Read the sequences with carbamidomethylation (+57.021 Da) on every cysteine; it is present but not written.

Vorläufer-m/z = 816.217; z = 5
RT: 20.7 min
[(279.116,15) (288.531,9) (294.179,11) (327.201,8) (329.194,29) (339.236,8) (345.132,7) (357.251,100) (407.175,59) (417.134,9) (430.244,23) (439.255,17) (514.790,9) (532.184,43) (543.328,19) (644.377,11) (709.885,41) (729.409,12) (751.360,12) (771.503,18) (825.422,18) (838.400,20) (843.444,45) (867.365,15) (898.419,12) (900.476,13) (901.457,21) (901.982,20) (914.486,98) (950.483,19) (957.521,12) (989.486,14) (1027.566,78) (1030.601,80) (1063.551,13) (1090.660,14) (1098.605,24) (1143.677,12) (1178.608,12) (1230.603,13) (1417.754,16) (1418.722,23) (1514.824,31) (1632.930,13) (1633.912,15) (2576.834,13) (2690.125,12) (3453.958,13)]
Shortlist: {"MFQPLLDAYTDSTHLDETTHKPPLNIALANWWPLK": 0.60, "MFQPLLDAYTDSTHLDETTHKPPINIALANWWPLK": 0.30}
These differ only by I and L, which have the same mass.
Precursor neutral mass: 4076.049 Da
Peak identities for the first candidate: b2 279.116, y3-H2O 339.236, y3 357.251, b3 407.175, PLLD internal 439.255, y4 543.328, y5 729.409, y6 843.444, y7 914.486, y8 1027.566, y9 1098.605, y14 1632.930

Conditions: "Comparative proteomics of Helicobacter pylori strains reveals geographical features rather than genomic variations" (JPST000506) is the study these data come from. Sample details: organism: Helicobacter pylori. The protein sample was treated with trypsin for digestion.